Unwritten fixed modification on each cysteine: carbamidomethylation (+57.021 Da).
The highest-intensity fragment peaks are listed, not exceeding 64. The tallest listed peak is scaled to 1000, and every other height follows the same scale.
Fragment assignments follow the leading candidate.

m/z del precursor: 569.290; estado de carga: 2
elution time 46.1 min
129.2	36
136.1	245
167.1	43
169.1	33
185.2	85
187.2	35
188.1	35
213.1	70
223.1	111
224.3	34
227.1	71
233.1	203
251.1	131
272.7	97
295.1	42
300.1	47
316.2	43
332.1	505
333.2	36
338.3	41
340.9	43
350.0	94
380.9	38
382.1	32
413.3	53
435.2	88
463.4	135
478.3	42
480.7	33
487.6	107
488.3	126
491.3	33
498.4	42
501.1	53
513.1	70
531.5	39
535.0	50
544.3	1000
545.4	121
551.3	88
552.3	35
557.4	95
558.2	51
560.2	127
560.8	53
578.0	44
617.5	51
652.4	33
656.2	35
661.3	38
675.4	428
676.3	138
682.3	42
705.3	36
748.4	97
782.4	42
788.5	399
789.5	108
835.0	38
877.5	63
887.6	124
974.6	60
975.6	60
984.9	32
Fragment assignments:
  544.3 y5
  272.7 y5^2
  675.4 y6
  338.3 y6^2
  788.5 y7
  887.6 y8
  974.6 y9
  251.1 b2
  463.4 b4
  316.2 y3-NH3
  233.1 b2-H2O
  332.1 b3-H2O
  223.1 a2
  435.2 a4 or y8-H2O^2
  560.2 prec-H2O^2
  545.4 y5+i
  676.3 y6+i
  789.5 y7+i
What it could be: {"YSVLMPNTGR": "high"}
PTMs: none
Molecular formula: C49H80N14O15S
Calculated mass: 1136.5648 Da
Matched intensity: 60%
Bond coverage: 5 of 9
Species: Methylorubrum extorquens
Precursor neutral mass: 1136.565 Da

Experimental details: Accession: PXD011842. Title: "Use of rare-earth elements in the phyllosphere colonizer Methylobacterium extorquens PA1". In terms of species, the sample is from Methylorubrum extorquens PA1. Conditions of this sample: strain: PA1; material: bacterial cells; setting: in planta (Arabidopsis thaliana phyllosphere). Peptides were produced with trypsin as the protease. Tandem mass spectra were obtained on Orbitrap Fusion by means of HCD fragmentation. Fragment m/z values are accurate only to about 0.5.